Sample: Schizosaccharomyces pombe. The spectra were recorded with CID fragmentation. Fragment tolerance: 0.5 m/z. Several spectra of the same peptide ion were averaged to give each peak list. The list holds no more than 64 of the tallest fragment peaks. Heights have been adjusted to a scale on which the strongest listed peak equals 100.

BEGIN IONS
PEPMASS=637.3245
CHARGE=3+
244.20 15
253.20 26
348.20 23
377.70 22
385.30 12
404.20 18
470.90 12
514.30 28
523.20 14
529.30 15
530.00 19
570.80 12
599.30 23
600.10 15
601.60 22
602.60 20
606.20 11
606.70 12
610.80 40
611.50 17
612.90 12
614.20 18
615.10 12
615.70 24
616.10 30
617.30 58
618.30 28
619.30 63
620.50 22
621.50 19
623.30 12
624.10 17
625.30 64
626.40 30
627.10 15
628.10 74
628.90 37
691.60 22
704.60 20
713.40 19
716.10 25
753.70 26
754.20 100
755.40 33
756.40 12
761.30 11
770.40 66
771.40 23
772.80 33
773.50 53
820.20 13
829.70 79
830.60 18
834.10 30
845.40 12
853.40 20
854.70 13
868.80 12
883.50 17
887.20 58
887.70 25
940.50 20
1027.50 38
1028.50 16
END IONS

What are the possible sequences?
HDIYIAGISSVHNVC(+57.02)PK (99%)

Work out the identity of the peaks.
{"y2+": 244.20, "y3+": 404.20, "y5+": 617.30, "y6++": 377.70, "y7+": 853.40, "y8+": 940.50, "y8++": 470.90, "y9+": 1027.50, "y9++": 514.30, "y10++": 570.80, "y13++": 691.60, "y14++": 772.80, "y15++": 829.70, "y16++": 887.20, "b2+": 253.20, "b6+": 713.40, "b7+": 770.40, "b8+": 883.50, "b13++": 704.60, "b15++": 834.10, "b3-H2O+": 348.20, "b4+ or b10++": 529.30, "y11++ or y5-H2O+": 599.30, "b14++ or y6+": 754.20, "y5+ 13C": 618.30, "b7+ 13C": 771.40, "y9+ 13C": 1028.50}

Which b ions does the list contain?
b2, b6, b7, b8, b13 and b15.